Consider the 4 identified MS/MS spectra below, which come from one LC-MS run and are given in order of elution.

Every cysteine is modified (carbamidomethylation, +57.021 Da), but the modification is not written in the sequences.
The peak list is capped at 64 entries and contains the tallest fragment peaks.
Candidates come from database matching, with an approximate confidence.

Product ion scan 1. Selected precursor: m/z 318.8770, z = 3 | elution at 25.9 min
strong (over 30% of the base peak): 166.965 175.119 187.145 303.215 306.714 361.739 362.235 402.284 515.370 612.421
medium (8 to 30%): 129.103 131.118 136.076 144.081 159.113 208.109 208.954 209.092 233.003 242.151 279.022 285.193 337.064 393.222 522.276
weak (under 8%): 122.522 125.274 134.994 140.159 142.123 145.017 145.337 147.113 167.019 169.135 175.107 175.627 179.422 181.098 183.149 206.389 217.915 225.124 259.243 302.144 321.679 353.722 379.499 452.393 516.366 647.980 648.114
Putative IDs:
1. TLQPLVKR - confident, 99%
Identified fragments: 175.12 is y1+ +R | 303.22 is y2+ +K | 402.28 is y3+ +V | 515.37 is y4+ +L | 612.42 is y5+ +P | 306.71 is y5++ | 285.19 is y7+++ +LQ | 362.24 is y6-NH3++ | 187.15 is a2+ | 242.15 is int(LQ)

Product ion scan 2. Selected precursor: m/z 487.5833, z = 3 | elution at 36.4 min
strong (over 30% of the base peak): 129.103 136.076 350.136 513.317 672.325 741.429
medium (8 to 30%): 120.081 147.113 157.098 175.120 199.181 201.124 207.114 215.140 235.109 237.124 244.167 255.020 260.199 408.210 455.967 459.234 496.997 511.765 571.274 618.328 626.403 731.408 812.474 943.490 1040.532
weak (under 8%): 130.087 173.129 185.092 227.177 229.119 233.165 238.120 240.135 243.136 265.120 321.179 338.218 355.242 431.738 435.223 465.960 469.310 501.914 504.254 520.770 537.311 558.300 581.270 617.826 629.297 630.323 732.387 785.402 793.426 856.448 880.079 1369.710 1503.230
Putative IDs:
1. GVTYPSALTYSSSK - confident, 99%
Identified fragments: 147.11 is y1+ +K | 321.18 is y3+ +SS | 408.21 is y4+ +S | 571.27 is y5+ +Y | 672.33 is y6+ +T | 785.40 is y7+ +L | 856.45 is y8+ +A | 943.49 is y9+ +S | 1040.53 is y10+ +P | 520.77 is y10++ | 157.10 is b2+ +GV | 130.09 is y1-NH3+ | 511.77 is y10-H2O++ | 240.14 is b3-H2O+ | 129.10 is a2+ | 136.08 is imm. Y

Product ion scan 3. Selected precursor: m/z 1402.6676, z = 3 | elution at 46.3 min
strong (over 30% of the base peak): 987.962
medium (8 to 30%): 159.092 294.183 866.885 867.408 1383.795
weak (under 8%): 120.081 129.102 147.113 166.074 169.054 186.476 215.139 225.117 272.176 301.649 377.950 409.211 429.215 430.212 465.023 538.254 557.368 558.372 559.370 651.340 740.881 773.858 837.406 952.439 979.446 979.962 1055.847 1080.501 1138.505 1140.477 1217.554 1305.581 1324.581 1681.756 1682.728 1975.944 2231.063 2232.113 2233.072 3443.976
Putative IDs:
1. (ac)-LGGKLSSEDKETMEKAVEEKIEWLESHQDADIEDFK - fairly confident, 90%
Identified fragments: 147.11 is y1+ +K | 294.18 is y2+ +F | 409.21 is y3+ +D | 538.25 is y4+ +E | 651.34 is y5+ +I | 837.41 is y7+ +AD | 952.44 is y8+ +D | 1080.50 is y9+ +Q | 1217.55 is y10+ +H | 773.86 is y13++ +LES | 987.96 is y16++ +IEW | 2232.11 is b20+ | 129.10 is y1-H2O+ | 979.45 is y16-NH3++ | 429.22 is int(IEW) | 120.08 is imm. F | 159.09 is imm. W

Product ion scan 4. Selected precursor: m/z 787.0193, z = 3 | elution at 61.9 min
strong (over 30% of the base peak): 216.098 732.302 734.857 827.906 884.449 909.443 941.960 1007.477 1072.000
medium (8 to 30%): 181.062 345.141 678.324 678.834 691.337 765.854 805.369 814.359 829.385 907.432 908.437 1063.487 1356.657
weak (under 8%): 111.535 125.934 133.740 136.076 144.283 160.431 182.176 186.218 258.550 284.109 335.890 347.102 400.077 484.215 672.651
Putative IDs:
1. SQEMDLWSTATYTSSQNRPR at M+1 - fairly confident, 90%
Identified fragments: 691.34 is y12++ | 734.86 is y13++ +S | 827.91 is y14++ +W | 884.45 is y15++ +L | 941.96 is y16++ +D | 1007.48 is y17++ +M | 1072.00 is y18++ +E | 216.10 is b2+ +SQ | 345.14 is b3+ +E | 1063.49 is y18-NH3++ | 136.08 is imm. Y

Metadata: Taxonomy: Homo sapiens. For digestion, trypsin was used. Fragmentation by HCD.